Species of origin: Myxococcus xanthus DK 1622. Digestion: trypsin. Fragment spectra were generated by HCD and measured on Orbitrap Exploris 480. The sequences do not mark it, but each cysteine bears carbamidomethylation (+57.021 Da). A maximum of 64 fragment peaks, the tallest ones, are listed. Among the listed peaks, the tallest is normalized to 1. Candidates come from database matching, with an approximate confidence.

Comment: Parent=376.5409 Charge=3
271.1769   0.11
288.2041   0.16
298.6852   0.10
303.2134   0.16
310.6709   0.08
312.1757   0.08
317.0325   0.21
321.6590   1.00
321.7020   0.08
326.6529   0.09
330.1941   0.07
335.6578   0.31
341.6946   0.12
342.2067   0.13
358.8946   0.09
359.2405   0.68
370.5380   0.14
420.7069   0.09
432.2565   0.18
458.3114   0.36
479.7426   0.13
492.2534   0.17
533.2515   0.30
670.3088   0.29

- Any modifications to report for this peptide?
  No, nothing to report.

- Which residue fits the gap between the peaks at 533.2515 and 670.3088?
  Gap of 137.0573 observed, consistent with residue mass 137.0589 for histidine (H).

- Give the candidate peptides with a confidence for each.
  FRNDHVALR (secure, 99%)

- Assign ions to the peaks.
  y2-NH3 271.1769; y2 288.2041; b5-H2O²⁺ 326.6529; b5²⁺ 335.6578; y3 359.2405; p-H2O³⁺ 370.5380; b7²⁺ 420.7069; y4 458.3114; b4 533.2515; b5 670.3088

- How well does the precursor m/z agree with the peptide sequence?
  From the calculated m/z, 376.5405, an error of +1.1 ppm follows.